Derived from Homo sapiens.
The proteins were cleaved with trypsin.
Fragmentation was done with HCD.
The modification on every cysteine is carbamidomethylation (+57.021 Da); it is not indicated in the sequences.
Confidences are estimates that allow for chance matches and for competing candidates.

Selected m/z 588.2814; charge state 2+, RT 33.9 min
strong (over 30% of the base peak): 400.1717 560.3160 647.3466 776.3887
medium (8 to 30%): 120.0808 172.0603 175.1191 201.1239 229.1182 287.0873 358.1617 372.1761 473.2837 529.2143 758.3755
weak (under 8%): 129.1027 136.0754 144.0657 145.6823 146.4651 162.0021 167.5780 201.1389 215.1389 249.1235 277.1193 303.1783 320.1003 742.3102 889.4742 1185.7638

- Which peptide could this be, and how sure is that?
  (+42.01)-EDLESSGLQR
Match probability: 0.99

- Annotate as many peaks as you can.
  a1 144.07
b1 172.06
y1 175.12
internal DL-CO 201.12
internal DL 229.12
b2 287.09
y2 303.18
internal DLE 358.16
a3 372.18
b3 400.17
y4 473.28
b4 529.21
y5 560.32
y6 647.35
y7-H2O 758.38
y7 776.39
y8 889.47

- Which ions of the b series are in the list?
  b1, b2, b3 and b4.